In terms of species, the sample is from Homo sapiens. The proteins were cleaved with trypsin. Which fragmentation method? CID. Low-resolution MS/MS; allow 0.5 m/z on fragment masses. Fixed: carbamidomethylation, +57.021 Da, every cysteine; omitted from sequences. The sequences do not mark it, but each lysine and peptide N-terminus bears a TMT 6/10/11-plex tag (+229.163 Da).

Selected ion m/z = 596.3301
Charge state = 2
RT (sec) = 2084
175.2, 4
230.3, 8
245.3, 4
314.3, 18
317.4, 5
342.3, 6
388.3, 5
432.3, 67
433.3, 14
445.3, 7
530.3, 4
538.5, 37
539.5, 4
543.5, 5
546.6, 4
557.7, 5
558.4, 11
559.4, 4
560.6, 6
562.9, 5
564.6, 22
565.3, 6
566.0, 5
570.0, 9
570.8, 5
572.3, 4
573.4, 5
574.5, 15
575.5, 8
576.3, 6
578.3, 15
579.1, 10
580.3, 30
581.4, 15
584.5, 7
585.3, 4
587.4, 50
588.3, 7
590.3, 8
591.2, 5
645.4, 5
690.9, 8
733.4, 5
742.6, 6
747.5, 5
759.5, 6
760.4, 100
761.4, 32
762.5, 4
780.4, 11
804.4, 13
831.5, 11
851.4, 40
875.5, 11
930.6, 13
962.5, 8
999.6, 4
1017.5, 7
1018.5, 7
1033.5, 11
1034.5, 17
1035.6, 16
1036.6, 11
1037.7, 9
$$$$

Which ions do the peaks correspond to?
175.2 (y1), 245.3 (y2-NH3), 317.4 (b1), 388.3 (b2), 432.3 (y4), 433.3 (y4 iso1), 445.3 (b3), 558.4 (b4), 559.4 (b4 iso1), 587.4 (precursor-H2O++), 645.4 (b5), 747.5 (y7), 760.4 (b6), 761.4 (b6 iso1), 804.4 (y8), 831.5 (b7), 875.5 (y9), 930.6 (b8), 999.6 (b9-H2O), 1017.5 (b9)

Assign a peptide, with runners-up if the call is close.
{"SAGISDAVSR": 0.99}

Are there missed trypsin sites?
There are none.

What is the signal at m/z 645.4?
m/z 645.4 represents b5, namely the first 5 residues (SAGIS), charge 1+.

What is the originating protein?
Golgin subfamily A member 4 (GOLGA4, Q13439), residues 1011 to 1020.